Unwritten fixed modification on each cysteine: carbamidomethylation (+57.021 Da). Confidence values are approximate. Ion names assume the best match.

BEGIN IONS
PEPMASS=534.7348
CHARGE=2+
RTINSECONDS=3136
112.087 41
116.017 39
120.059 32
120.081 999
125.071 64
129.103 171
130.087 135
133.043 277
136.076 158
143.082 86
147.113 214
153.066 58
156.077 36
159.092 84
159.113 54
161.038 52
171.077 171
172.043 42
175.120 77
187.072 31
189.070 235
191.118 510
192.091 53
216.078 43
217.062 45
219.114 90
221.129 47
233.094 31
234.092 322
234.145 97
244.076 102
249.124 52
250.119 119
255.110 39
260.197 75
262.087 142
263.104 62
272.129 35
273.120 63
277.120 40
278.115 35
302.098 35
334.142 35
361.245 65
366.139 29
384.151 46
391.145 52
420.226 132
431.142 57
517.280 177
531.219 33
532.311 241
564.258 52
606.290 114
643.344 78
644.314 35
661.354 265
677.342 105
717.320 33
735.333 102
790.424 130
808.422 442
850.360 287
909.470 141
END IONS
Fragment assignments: 120.081 (F immonium), 129.103 (y1-H2O), 130.087 (y1-NH3), 147.113 (y1), 159.092 (W immonium), 191.118 (a2), 219.114 (b2), 234.145 (y2), 302.098 (int. DEG), 334.142 (b3), 420.226 (y3), 431.142 (int. DEGE), 606.290 (y5), 717.320 (y6-H2O), 735.333 (y6), 850.360 (y7)
Candidate peptides:
1. AFDEGEWSK [confident, 99%]
Modifications: none
Calculated mass: 1067.4560 Da
Share of listed intensity explained: 40%
Cleavages seen: 6 of 8
Protein: 10-formyltetrahydrofolate dehydrogenase (A0A8R2M4A7)
Neutral mass: 1067.455 Da

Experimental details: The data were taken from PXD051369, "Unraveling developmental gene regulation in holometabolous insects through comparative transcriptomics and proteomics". The biological material was derived from Bombyx mori. Conditions of this sample: material: whole animal; time: pupa, day 3 post-pupation; stage: pupa. The protease used was trypsin. These are HCD spectra acquired on Orbitrap Exploris 480.